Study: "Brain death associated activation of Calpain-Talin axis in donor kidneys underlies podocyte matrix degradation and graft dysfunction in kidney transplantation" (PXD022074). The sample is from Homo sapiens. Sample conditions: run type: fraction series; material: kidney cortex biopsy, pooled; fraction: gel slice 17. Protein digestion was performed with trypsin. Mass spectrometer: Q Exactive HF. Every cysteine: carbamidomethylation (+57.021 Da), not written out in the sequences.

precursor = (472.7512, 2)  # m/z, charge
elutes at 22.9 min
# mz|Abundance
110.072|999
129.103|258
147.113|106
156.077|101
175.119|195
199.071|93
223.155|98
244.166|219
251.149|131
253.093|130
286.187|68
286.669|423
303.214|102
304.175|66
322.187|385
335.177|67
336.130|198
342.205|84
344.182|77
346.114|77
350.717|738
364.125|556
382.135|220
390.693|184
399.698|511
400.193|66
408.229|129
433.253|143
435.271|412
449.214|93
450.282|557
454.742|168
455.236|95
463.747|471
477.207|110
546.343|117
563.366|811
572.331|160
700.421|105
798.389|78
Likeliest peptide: EDHLFRK
Probability correct: 99%
Theoretical neutral mass: 943.4876 Da
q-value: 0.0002
Protein: HLA class II histocompatibility antigen, DR alpha chain (HLA-DRA, P01903)
Position in protein: 166-172
Protein's organism: Homo sapiens
Order taken from the database: none
Peak identities:
ion	m/z
immonium H	110.072
y1-H2O	129.103
y1	147.113
int HL-CO	223.155
int HL	251.149
int DH	253.093
y2-NH3	286.187
y2	303.214
int FR	304.175
y5-NH3++	342.205
y5++	350.717
b3-H2O	364.125
b3	382.135
b6-H2O++	390.693
b6++	399.698
y6++	408.229
y3-NH3	433.253
y3	450.282
precursor-H2O++	463.747
b4-H2O	477.207
y4-NH3	546.343
y4	563.366
y5	700.421
b6	798.389